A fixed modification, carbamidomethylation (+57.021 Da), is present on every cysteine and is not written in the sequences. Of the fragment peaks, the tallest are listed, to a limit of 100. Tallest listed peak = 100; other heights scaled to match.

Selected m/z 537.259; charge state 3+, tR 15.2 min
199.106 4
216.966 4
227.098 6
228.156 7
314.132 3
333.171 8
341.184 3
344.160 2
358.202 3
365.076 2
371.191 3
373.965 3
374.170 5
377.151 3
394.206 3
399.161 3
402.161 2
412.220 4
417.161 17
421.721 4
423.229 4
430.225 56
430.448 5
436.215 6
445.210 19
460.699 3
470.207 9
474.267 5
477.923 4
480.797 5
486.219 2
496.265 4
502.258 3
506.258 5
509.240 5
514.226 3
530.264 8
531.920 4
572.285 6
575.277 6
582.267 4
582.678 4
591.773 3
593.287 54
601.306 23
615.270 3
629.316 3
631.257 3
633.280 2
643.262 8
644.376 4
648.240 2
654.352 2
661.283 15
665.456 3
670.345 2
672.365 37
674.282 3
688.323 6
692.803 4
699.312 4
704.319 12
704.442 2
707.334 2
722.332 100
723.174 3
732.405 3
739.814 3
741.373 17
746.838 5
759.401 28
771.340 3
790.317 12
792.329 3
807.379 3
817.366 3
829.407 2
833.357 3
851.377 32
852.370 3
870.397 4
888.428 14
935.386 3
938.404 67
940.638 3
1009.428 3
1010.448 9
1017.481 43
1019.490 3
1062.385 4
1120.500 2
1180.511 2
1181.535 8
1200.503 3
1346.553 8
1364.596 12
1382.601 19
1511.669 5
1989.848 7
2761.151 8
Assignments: 333.17 is y3 +EGK; 430.23 is y4 +P; 593.29 is y5 +Y; 722.33 is y6 +E; 851.38 is y7 +E; 938.40 is y8 +S; 1009.43 is y9 +A; 1382.60 is y12 +PEF; 672.37 is b6; 759.40 is b7 +S; 888.43 is b8 +E; 1017.48 is b9 +E; 509.24 is b9(2+); 412.22 is y4-18; 575.28 is y5-18; 704.32 is y6-18; 833.36 is y7-18; 460.70 is y8-18(2+); 1364.60 is y12-18; 746.84 is y13-18(2+); 654.35 is b6-18; 741.37 is b7-18; 371.19 is b7-18(2+); 436.22 is b8-17(2+); 582.27 is b10-17(2+); 374.17 is PEF internal; 417.16 is ASEE internal; 502.26 is KPEF internal
Candidate sequences: {"VKPEFASEEYPEGK": "secure, 99%"}
Modifications: none
Molecular formula: C73H108N16O25
Calculated mass: 1608.7672 Da
Share of listed intensity explained: 63%
Cleavages seen: 8 of 13
Protein match: 6-phosphogluconate dehydrogenase, decarboxylating (PDIGIT_LOCUS8259, A0A9W4XRT0)
Protein positions: 460-473
Residues the ladder does not order: V1-K2, P3-F5, E12-K14

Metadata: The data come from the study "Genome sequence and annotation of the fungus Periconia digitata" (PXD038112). The analysed material came from Periconia digitata. Protein cleavage by trypsin. Acquisition was done on timsTOF Pro.